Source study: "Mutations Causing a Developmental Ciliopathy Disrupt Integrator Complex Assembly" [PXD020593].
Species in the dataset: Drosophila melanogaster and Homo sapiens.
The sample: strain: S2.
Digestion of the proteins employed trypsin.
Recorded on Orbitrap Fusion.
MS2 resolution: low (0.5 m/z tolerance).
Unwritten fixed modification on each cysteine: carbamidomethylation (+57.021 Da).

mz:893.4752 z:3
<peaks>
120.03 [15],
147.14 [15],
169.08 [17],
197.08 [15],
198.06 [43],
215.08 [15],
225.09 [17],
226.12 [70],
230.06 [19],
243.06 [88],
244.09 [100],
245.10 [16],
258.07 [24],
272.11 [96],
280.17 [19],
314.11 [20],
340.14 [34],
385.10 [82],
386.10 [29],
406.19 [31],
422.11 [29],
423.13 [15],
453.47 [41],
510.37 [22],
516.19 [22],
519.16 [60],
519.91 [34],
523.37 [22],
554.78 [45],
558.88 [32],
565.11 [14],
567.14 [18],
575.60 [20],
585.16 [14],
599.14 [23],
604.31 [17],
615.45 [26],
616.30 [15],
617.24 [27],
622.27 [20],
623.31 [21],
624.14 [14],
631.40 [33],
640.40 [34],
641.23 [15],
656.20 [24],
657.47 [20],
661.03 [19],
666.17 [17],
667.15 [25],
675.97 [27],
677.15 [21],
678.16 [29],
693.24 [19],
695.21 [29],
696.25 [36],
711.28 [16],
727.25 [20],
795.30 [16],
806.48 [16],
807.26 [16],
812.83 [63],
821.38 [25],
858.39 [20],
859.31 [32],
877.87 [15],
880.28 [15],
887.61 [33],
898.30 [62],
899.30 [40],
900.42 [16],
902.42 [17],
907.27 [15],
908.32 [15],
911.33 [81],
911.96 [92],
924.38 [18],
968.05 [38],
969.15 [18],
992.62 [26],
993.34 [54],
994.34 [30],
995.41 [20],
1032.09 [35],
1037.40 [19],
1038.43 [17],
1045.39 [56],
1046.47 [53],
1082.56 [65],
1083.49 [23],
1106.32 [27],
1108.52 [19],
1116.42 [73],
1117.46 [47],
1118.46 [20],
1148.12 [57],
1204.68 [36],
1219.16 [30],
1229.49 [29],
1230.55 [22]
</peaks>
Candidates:
#1 QNPQNLTQILEAVIAFGNAHLMQK - 0.99
Modifications: none
Bond coverage: 16 of 23
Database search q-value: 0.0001
Species: Drosophila melanogaster
Neutral mass: 2677.404 Da
Order taken from the database: Q1-N2, N5-L6, T7-Q8, L10-A12, G17-N18, M22-Q23
Peak identities:
| m/z | ion |
|---|---|
| 120.03 | imm. F |
| 147.14 | y_1 |
| 215.08 | a_2 |
| 243.06 | b_2 |
| 258.07 | y_2-NH3 |
| 340.14 | b_3 |
| 406.19 | y_3 |
| 519.16 | y_4 |
| 523.37 | y_9^2+ |
| 558.88 | y_10^2+ |
| 565.11 | b_5-NH3 |
| 615.45 | y_11^2+ |
| 656.20 | y_5 |
| 675.97 | b_12^2+ |
| 678.16 | b_6-NH3 |
| 695.21 | b_6 |
| 727.25 | y_6 |
| 821.38 | y_15^2+ |
| 877.87 | y_16^2+ |
| 887.61 | prec-H2O^3+ |
| 898.30 | y_8 |
| 899.30 | y_8 isotope |
| 907.27 | b_8-NH3 |
| 924.38 | b_8 |
| 992.62 | y_18^2+ |
| 1037.40 | b_9 |
| 1045.39 | y_9 |
| 1106.32 | y_20^2+ |
| 1116.42 | y_10 |
| 1117.46 | y_10 isotope |
| 1229.49 | y_11 |
| 1230.55 | y_11 isotope |